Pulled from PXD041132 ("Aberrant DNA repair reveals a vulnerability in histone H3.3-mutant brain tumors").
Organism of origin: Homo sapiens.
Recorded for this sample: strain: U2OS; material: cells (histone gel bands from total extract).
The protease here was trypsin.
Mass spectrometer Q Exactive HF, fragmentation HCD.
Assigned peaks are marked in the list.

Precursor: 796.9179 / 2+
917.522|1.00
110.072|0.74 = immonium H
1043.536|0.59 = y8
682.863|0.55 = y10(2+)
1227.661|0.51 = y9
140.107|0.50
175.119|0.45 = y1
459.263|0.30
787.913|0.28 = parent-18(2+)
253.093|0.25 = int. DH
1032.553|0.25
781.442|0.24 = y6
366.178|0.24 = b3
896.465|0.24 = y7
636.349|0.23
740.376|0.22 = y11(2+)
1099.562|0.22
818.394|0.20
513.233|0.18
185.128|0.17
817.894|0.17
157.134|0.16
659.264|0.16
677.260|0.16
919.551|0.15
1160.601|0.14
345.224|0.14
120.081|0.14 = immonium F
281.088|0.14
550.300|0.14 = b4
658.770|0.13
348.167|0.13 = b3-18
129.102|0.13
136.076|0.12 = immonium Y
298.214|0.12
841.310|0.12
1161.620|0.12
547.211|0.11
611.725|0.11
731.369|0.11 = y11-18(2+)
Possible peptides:
1. LDHK[+56.0262]FDLMYAKR [fairly high, 90%]
Molecular formula: C73H113N19O19S; Calculated monoisotopic mass: 1591.8181 Da; Backbone bonds with an ion: 7 of 11; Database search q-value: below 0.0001; Measured neutral mass: 1591.821 Da